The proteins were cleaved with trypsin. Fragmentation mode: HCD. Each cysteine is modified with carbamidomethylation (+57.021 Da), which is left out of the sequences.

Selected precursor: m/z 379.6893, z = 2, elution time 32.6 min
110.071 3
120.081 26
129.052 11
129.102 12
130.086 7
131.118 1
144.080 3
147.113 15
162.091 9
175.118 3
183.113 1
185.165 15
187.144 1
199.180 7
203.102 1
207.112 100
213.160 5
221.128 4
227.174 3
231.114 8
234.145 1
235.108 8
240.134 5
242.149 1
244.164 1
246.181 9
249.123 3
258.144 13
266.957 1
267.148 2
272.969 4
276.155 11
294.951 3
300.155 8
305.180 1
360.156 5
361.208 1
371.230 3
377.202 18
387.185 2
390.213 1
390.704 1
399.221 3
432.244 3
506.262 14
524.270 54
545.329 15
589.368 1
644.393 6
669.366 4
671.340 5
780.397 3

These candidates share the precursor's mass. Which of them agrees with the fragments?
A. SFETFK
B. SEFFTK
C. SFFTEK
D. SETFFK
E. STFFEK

It's C: SFFTEK. Matching b and y ions: 4 for A, 2 for B, 6 for C, 2 for D and 3 for E.

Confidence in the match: firm
Marked peaks: 120.081 [imm F]; 129.102 [y1-H2O]; 130.086 [y1-NH3]; 147.113 [y1]; 207.112 [a2]; 221.128 [internal-FT-CO]; 231.114 [internal-FT-H2O]; 235.108 [b2]; 249.123 [internal-FT]; 258.144 [y2-H2O]; 276.155 [y2]; 377.202 [y3]; 506.262 [y4-H2O]; 524.270 [y4]; 671.340 [y5]